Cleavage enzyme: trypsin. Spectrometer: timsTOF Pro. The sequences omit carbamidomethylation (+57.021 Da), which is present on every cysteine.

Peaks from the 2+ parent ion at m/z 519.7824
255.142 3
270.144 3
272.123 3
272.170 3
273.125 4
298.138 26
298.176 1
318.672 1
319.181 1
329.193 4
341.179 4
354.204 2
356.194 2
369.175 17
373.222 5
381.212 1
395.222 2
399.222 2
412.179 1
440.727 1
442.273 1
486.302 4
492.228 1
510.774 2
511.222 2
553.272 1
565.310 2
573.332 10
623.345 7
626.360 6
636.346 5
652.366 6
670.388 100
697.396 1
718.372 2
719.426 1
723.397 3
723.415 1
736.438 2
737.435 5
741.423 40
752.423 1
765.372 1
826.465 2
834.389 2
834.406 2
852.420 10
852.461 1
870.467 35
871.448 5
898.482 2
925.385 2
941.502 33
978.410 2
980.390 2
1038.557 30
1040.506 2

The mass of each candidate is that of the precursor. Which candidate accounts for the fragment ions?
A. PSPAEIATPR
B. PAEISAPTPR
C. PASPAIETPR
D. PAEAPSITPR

Best fit: D

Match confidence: 99%
Assignments: y2-NH3 255.14 | a3 270.14 | internal-AEA 272.12 | y2 272.17 | b3 298.14 | internal-PSI 298.18 | a4 341.18 | y3-NH3 356.19 | b4 369.18 | y3 373.22 | internal-PSIT 399.22 | y4 486.30 | prec-H2O^2 510.77 | y5 573.33 | y6 670.39 | y7-H2O 723.42 | y7 741.42 | y8-H2O 852.46 | y8 870.47 | y9 941.50 | prec 1038.56